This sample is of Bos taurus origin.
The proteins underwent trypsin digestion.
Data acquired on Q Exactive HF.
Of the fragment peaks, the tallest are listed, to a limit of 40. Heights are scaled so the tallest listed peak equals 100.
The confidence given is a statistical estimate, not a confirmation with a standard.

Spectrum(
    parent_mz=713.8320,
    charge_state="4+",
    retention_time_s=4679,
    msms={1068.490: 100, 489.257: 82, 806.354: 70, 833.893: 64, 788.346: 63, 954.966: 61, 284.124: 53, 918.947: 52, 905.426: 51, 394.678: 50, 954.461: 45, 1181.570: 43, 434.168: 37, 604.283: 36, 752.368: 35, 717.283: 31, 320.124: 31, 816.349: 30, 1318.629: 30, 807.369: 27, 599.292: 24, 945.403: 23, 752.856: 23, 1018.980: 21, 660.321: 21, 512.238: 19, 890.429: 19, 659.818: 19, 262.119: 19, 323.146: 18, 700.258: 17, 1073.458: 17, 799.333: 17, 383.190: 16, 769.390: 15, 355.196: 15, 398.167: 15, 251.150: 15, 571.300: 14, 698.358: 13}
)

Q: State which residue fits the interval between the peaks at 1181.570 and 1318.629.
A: Gap of 137.059 observed, consistent with residue mass 137.059 for histidine (H).

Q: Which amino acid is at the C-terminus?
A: Arginine (R)

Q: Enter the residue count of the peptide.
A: Number of residues: 24.

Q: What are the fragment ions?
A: 489.26 is y3 +WQR; 604.28 is y4 +D; 806.35 is y5 +W(+15.99); 905.43 is y6 +V; 1068.49 is y7 +Y; 1181.57 is y8 +L; 1318.63 is y9 +H; 659.82 is y9^2+; 752.37 is y11^2+ +GQ; 833.89 is y12^2+ +Y; 890.43 is y13^2+ +L; 918.95 is y14^2+ +G; 954.46 is y15^2+ +A; 1018.98 is y16^2+ +E; 320.12 is b3 +DGF; 434.17 is b4 +N; 717.28 is b7 +PAD; 816.35 is b8 +V; 945.40 is b9 +E; 1073.46 is b11 +AG; 788.35 is y5-18; 394.68 is y5-18^2+; 700.26 is b7-17; 799.33 is b8-17; 251.15 is int HL; 262.12 is int FN; 284.12 is int PAD; 323.15 is int GQH; 383.19 is int PADV; 398.17 is int NPAD; 512.24 is int PADVE; 660.32 is y9^2+ M+1; 954.97 is y15^2+ M+1

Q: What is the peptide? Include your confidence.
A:
- DGFNPADVEAGLYGQHLYVW(+15.99)DWQR - 0.90